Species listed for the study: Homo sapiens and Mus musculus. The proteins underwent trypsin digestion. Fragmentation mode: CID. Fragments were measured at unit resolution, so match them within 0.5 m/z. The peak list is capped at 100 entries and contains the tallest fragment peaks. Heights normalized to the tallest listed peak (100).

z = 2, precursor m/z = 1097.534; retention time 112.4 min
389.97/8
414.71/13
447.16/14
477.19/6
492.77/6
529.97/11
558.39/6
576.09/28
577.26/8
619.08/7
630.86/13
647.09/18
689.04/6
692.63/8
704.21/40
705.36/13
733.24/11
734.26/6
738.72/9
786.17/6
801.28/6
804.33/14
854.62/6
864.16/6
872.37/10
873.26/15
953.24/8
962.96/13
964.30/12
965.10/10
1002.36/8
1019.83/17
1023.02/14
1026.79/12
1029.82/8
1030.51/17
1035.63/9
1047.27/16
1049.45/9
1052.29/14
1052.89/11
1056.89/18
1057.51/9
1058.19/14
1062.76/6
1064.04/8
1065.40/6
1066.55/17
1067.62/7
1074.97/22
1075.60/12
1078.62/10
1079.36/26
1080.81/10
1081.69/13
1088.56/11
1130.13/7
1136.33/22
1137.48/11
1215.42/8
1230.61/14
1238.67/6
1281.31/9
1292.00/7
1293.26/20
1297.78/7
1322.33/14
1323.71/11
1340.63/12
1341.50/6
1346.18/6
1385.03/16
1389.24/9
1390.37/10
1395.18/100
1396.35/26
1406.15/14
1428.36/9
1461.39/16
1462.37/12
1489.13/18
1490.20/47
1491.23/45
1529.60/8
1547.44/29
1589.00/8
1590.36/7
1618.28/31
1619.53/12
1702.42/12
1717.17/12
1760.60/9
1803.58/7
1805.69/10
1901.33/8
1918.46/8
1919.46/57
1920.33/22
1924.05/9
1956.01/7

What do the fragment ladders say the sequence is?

The precursor sits at m/z 1097.534 with charge 2+, so the neutral mass is 2193.053 Da.

Stepping through the y ions from the C-terminus, beginning from water plus a proton (19.018):
y ion 733.24: +714.22 = maybe K(+229.16) + K(+229.16)
y ion 804.33: +71.09 = A
y ion 964.30: +159.97 = C(+57.02)
y ion 1065.40: +101.10 = T
y ion 1136.33: +70.93 = A
y ion 1322.33: +186.00 = W
y ion 1547.44: +225.11 = perhaps P + Q (order unknown)
y ion 1618.28: +70.84 = A
Intact peptide (MH+) less the final y ion: 575.78 = a gap, left open

b ions in order from the N-terminus, measured from a proton (1.007):
b1 389.97: +388.96 = C(+57.02) with the terminal +229.16
b2 477.19: +87.22 = S
b3 576.09: +98.90 = V
b4 647.09: +71.00 = A
b5 704.21: +57.12 = G
b6 801.28: +97.07 = P
b7 872.37: +71.09 = A
b8 1058.19: +185.82 = W
b ion 1390.37: +332.18 = a gap, left open
b ion 1461.39: +71.02 = A
b ion 1702.42: +241.03 = perhaps L/I + Q (order unknown)
b ion 1803.58: +101.16 = T
b ion 1918.46: +114.88 = D
Spacing between the final b ion and MH+ minus water: 257.59 = perhaps A + W, or E + E, or E + Q, or R + T (order unknown)

Result: (+229.16)-C(+57.02)SVAGPAWATC(+57.02)A<gap 241.03>TD<gap 257.59>, incomplete where a mass is shown.

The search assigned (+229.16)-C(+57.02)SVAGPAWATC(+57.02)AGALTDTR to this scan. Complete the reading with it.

241.03 = GAL (calculated 241.143)
257.59 = TR (calculated 257.149)
The peptide's calculated mass is 2193.051 Da.

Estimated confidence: very strong
Assigned peaks: b5 = 704.21; y16 = 1618.28; y15 = 1547.44; b3 = 576.09; y11 = 1136.33; b4 = 647.09; b12 = 1461.39; y10-H2O = 1047.27; y8 = 804.33; b8 = 1058.19; y12 = 1322.33; b5 isotope = 705.36; b15 = 1702.42; b12 isotope = 1462.37; y9 = 964.30; y7 = 733.24; y11 isotope = 1137.48; parent-H2O 2+ = 1088.56; b11 = 1390.37; b7 = 872.37; y15-H2O = 1529.60; b3 isotope = 577.26; b1 = 389.97; b17 = 1918.46; a4 = 619.08; b16 = 1803.58; y10 = 1065.40; y7 isotope = 734.26; b2 = 477.19; y8-H2O = 786.17; b6 = 801.28